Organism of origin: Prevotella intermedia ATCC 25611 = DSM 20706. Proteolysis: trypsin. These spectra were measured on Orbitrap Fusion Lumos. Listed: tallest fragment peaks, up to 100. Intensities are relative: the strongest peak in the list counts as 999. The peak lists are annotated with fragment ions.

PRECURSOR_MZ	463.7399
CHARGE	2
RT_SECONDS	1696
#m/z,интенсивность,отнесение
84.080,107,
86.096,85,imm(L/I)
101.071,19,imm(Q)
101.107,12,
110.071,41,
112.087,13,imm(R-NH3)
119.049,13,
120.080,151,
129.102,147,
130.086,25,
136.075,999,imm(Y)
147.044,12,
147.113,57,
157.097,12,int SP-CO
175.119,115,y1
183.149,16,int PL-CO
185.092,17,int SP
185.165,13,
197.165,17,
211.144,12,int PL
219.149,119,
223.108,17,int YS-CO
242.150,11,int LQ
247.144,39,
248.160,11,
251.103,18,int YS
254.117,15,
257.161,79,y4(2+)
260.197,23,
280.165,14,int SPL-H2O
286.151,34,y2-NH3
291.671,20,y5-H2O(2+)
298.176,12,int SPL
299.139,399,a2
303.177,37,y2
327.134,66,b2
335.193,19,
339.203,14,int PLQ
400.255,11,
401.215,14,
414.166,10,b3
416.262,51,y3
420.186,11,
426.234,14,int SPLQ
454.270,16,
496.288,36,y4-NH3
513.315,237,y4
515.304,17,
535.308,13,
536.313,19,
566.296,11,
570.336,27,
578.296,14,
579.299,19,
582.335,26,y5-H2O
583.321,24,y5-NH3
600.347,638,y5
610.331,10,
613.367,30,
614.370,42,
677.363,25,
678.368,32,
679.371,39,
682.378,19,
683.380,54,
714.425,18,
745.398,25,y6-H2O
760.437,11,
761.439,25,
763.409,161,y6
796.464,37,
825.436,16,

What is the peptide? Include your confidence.
YYSPLQR
Conf.: secure, 99%